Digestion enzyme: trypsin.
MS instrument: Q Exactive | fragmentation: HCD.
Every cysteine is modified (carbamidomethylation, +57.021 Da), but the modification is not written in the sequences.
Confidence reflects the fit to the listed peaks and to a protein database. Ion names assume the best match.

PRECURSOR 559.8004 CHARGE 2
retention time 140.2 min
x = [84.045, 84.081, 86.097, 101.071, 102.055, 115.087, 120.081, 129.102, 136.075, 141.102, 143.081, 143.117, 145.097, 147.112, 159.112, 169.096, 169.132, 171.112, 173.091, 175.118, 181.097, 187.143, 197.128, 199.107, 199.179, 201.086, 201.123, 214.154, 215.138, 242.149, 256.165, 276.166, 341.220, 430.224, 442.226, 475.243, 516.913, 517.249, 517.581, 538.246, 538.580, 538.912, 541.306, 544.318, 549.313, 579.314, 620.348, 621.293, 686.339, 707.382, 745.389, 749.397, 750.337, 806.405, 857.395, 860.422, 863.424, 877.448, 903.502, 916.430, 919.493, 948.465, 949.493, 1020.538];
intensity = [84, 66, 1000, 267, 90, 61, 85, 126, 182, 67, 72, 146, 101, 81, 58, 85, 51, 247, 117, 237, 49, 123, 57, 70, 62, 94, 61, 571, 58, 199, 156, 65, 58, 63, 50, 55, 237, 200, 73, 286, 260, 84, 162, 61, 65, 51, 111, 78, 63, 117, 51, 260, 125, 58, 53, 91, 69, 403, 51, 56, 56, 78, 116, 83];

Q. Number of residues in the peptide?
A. The peptide has 10 residues.

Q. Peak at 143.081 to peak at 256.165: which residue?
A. The difference is 113.084, which corresponds to leucine or isoleucine (L/I), residue mass 113.084.

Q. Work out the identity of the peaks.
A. 84.045 imm E-H2O, 86.097 imm L/I, 102.055 imm E, 115.087 a2, 143.081 b2, 175.118 y1, 256.165 b3, 621.293 y5, 686.339 y6-CH4SO, 750.337 y6, 863.424 y7

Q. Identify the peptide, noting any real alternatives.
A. AALLEAVEM[+15.9949]R
Estimated confidence: 90%
Also possible: none in contention